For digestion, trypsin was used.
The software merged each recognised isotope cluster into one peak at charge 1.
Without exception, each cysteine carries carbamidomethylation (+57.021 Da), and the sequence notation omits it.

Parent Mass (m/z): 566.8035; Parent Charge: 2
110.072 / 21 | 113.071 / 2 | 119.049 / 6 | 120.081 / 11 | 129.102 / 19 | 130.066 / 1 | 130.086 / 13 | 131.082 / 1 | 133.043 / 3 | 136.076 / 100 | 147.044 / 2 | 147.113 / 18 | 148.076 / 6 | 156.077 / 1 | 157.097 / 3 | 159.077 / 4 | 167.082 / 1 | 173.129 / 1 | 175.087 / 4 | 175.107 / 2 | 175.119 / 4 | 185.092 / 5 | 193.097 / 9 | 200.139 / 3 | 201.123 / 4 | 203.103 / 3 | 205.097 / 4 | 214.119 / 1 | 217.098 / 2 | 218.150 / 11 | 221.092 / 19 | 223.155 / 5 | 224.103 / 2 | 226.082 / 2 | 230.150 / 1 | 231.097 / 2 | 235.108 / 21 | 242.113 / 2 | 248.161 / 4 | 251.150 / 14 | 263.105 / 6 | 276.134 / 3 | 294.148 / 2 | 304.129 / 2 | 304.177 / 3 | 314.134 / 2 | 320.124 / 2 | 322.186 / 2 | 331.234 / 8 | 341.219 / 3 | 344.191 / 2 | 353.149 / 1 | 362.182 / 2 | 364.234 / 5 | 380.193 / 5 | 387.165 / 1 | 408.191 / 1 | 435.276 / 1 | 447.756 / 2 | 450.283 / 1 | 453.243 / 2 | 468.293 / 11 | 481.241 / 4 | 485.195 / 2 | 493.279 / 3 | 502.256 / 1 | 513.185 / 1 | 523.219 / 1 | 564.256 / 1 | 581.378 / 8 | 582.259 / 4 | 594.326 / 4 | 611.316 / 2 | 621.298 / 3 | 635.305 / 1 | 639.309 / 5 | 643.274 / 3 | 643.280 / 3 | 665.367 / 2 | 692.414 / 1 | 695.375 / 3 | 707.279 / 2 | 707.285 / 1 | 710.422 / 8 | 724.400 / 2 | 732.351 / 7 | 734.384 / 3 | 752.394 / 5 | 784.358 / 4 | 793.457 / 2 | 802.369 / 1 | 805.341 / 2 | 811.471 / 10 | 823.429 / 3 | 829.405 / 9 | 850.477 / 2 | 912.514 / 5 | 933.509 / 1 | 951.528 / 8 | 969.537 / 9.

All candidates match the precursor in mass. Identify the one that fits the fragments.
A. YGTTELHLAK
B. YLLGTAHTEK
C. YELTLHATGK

Option A.

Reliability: 99%
Labelled peaks: [(110.072, "H immonium"), (129.102, "y1-H2O"), (130.086, "y1-NH3"), (131.082, "int GT-CO"), (136.076, "Y immonium"), (147.113, "y1"), (159.077, "int GT"), (175.107, "int TT-CO"), (185.092, "int TT-H2O"), (193.097, "a2"), (200.139, "y2-H2O"), (201.123, "y2-NH3"), (203.103, "int TT"), (218.150, "y2"), (221.092, "b2"), (223.155, "int LH-CO"), (231.097, "int TE"), (251.150, "int LH"), (294.148, "a3"), (304.129, "b3-H2O"), (322.186, "int HLA"), (331.234, "y3"), (362.182, "int ELH-H2O"), (364.234, "int LHL"), (380.193, "int ELH"), (447.756, "y8-H2O²⁺"), (450.283, "y4-H2O"), (468.293, "y4"), (481.241, "int TELH"), (493.279, "int ELHL"), (581.378, "y5"), (692.414, "y6-H2O"), (710.422, "y6"), (784.358, "b7-H2O"), (793.457, "y7-H2O"), (802.369, "b7"), (811.471, "y7"), (912.514, "y8"), (951.528, "y9-H2O"), (969.537, "y9")]